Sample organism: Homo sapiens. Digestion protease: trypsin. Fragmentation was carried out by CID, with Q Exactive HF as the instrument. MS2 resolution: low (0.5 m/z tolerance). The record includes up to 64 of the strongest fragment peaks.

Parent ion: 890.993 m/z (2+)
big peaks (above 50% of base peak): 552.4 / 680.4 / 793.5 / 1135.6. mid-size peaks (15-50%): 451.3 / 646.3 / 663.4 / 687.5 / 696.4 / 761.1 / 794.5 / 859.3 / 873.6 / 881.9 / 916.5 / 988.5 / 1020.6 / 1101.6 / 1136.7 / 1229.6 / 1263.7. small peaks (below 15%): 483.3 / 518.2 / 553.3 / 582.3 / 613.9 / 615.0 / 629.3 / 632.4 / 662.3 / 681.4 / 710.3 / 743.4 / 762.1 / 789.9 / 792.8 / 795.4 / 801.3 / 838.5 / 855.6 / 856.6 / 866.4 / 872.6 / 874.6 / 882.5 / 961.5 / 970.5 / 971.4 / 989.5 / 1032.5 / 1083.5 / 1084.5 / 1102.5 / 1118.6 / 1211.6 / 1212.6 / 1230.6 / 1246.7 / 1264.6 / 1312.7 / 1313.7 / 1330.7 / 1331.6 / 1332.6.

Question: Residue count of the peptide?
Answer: Number of residues: 12.

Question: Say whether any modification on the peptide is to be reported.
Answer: Yes, the peptide carries a TMTpro tag on K12.

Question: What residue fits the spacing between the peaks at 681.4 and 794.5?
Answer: Delta = 113.1; match: leucine or isoleucine (L/I) (residue mass 113.1).

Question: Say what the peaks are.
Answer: 451.3 [y1] | 518.2 [b4] | 552.4 [y2] | 553.3 [y2 iso1] | 629.3 [b5-NH3] | 632.4 [y8²⁺] | 646.3 [b5] | 663.4 [y3-H2O] | 681.4 [y3] | 687.5 [y9-H2O²⁺] | 696.4 [y9²⁺] | 743.4 [b6-NH3] | 761.1 [y10²⁺] | 794.5 [y4] | 795.4 [y4 iso1] | 881.9 [precursor-H2O²⁺] | 970.5 [b8-NH3] | 1083.5 [b9-NH3] | 1118.6 [y7-NH3] | 1135.6 [y7] | 1136.7 [y7 iso1] | 1211.6 [b10-H2O] | 1212.6 [b10-NH3] | 1229.6 [b10] | 1230.6 [b10 iso1] | 1246.7 [y8-NH3] | 1263.7 [y8] | 1264.6 [y8 iso1] | 1312.7 [b11-H2O] | 1330.7 [b11] | 1331.6 [b11 iso1]

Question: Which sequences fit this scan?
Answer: FLEQQNQVLETK(+304.21) 0.99

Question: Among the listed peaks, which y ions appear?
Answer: y1, y2, y3, y4, y7, y8, y9 and y10.

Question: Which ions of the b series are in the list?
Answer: b4, b5, b10 and b11.